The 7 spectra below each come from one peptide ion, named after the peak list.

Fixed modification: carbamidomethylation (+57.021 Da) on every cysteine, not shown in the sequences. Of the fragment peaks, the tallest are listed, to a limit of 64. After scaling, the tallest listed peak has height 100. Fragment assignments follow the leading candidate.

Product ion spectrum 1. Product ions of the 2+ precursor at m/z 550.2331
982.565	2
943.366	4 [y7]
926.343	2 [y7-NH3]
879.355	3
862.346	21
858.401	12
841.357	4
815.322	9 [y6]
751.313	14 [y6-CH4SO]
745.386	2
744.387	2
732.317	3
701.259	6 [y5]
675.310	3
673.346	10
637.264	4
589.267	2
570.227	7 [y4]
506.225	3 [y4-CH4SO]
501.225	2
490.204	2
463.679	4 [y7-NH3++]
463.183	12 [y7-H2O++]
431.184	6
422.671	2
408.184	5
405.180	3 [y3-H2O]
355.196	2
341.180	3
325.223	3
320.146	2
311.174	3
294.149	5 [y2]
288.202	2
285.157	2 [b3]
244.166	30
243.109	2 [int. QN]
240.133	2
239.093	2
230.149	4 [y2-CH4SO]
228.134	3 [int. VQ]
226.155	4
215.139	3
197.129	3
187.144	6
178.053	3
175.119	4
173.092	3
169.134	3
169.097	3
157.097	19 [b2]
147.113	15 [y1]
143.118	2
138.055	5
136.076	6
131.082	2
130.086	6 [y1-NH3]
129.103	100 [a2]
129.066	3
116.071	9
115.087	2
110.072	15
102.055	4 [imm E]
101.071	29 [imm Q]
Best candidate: GVQNMM[Oxidation]EM[Oxidation]K, probability 95%
Source protein: Elongation factor 2 (Tb10.70.2650, Q38BE4)

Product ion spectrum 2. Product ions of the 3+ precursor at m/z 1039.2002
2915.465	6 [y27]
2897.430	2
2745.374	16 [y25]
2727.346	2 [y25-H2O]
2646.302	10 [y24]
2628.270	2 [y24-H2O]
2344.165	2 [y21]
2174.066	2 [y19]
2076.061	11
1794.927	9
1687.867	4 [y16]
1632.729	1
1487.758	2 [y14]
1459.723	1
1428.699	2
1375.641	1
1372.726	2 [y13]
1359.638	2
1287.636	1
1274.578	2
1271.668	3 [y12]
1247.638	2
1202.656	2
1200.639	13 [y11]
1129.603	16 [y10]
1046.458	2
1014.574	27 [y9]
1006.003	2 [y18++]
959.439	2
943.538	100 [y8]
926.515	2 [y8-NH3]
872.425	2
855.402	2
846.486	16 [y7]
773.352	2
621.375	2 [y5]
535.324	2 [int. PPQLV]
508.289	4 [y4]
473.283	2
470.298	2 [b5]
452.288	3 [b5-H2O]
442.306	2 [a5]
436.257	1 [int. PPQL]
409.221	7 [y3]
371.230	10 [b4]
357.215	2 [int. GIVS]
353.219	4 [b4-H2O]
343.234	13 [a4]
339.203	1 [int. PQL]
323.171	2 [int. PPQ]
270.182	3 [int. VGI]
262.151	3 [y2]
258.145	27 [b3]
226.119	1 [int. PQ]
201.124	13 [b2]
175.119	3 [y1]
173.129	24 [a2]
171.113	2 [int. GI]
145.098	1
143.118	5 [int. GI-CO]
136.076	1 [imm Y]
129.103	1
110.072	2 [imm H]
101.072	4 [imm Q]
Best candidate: TVGIVSNTAVYHWSLDTAADAPPQLVFSR, probability 99%
Source protein: Clathrin heavy chain (Tb10.70.0830, Q38B01)

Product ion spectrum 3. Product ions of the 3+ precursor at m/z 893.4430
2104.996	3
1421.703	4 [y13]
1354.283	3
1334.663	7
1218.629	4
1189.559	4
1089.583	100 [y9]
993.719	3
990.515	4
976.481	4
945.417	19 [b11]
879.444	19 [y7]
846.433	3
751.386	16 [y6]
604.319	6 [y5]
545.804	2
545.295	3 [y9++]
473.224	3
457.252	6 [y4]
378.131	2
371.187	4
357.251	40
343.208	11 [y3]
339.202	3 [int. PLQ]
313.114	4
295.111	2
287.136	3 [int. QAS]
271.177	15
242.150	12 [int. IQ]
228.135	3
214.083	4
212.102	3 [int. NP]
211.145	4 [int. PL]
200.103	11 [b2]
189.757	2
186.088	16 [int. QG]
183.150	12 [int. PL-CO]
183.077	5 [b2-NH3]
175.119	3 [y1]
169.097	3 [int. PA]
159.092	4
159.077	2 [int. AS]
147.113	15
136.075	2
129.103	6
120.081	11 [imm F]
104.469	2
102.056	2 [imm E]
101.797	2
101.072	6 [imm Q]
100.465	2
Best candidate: AQGSGASSVAEIQASGSTPLQFFNPAR, probability 90%
Source protein: Damage-control phosphatase ARMT1-like metal-binding domain-containing protein (Tb07.27E10.470, Q57ZG8)

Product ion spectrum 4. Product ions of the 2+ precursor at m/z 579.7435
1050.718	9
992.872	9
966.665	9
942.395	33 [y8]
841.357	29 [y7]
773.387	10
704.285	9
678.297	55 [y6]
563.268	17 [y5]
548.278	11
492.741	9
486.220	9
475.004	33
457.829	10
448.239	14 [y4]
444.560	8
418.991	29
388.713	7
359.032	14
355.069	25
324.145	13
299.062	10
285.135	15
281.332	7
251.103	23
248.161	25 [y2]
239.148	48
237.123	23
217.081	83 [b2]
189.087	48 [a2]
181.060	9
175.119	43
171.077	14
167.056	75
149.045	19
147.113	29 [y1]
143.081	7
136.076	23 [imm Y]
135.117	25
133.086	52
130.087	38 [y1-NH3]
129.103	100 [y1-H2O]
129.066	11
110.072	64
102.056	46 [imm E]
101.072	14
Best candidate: TDTYDDAETK, probability 99%
Source protein: Nucleoporin, putative (Tb11.03.0140, Q387F2)

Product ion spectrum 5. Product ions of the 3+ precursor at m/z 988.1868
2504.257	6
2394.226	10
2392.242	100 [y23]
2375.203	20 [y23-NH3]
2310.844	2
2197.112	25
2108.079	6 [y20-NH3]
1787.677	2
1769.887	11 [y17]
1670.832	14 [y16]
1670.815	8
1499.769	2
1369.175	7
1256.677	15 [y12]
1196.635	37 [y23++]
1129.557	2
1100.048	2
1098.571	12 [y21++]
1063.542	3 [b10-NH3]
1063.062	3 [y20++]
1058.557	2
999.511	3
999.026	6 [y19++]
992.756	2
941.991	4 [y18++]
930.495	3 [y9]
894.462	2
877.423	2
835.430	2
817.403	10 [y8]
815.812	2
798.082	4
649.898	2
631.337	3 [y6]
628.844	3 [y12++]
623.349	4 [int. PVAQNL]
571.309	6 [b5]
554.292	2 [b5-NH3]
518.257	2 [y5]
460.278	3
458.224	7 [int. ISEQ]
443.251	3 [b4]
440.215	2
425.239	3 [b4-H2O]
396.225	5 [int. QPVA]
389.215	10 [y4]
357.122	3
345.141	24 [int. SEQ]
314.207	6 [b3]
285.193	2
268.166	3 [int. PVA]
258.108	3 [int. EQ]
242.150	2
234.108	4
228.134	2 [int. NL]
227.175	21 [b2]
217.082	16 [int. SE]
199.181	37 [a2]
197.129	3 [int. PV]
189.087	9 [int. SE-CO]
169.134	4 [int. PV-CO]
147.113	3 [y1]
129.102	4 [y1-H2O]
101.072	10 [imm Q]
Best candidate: LISEQPVAQNLVGDNQPTKLGELEGNAK, probability 99%
Source protein: Variant surface glycoprotein MITAT 1.2 (P26332)

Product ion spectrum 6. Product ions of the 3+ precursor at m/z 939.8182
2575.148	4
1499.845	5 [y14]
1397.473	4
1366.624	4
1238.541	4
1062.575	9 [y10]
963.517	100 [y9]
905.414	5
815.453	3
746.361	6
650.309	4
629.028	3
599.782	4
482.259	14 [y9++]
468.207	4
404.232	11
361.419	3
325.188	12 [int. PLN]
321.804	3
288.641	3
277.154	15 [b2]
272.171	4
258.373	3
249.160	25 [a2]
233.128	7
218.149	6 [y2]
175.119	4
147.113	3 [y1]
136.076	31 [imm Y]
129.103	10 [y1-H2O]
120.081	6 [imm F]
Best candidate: LYASDFENSKYPLNIVPSDSVLFAK, probability 90%
Source protein: Uncharacterized protein (Tb10.6k15.2510, Q38AG1)

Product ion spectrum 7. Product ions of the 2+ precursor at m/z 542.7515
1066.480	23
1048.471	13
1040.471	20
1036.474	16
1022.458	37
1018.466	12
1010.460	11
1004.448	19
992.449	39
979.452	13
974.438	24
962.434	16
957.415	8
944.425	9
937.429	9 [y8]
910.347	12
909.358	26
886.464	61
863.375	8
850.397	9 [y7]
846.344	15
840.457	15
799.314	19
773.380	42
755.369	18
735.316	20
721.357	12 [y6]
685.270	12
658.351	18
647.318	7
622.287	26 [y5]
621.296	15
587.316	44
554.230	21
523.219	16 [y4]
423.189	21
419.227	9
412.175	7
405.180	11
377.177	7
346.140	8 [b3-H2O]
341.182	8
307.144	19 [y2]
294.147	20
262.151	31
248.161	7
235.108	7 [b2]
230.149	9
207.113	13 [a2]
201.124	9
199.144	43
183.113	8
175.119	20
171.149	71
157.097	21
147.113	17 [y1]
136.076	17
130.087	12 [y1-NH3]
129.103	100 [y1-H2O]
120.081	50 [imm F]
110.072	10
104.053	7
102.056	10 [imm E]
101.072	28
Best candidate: FSEVVTDCK, probability 99%
Source protein: Ribosome biogenesis protein BOP1 homolog (Tb11.02.4620, Q384Z1)

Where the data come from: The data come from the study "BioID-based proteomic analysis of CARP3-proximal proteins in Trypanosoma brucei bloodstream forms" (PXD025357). Material from Trypanosoma brucei was analysed. The enzyme used for digestion was trypsin. The experiment used Q Exactive as its mass spectrometer. The peak lists were processed by MaxQuant, which moves fragments of known charge to their 1+ m/z.